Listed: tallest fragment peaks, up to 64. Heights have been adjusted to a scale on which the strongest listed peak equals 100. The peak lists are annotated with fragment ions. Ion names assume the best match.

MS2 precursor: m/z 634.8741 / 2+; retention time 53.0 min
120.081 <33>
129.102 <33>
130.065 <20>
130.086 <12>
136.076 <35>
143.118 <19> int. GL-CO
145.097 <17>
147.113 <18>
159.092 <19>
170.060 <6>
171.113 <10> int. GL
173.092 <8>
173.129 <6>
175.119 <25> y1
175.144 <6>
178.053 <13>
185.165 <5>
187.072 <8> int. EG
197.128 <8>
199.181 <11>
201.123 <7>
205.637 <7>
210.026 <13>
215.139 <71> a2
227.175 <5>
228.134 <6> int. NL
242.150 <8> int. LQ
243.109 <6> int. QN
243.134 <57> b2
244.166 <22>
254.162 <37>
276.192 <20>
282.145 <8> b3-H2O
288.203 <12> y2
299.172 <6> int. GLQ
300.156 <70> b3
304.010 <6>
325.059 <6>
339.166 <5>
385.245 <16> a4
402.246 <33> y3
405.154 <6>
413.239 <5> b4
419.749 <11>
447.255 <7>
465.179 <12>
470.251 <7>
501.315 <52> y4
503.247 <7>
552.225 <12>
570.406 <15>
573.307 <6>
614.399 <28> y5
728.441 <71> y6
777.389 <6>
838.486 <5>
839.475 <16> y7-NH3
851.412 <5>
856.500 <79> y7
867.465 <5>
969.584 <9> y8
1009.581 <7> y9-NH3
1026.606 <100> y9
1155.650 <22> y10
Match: IEGLQNLVNLR
Posterior probability: 0.99
Other candidates: none
PTMs: none; Calculated monoisotopic mass: 1267.7248 Da; Precursor error: +6.9 ppm; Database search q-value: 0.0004; Species: Homo sapiens

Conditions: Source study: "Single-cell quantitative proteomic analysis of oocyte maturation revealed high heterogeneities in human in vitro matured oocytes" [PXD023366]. Sample: Homo sapiens. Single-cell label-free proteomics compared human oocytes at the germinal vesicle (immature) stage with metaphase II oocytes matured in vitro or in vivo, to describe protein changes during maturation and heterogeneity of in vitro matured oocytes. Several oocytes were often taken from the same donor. Sample details: material: oocyte (single cell); time: germinal vesicle stage; treatment: none (immature). Protease for the digest: trypsin. MS2 spectra: HCD, acquired on Q Exactive HF.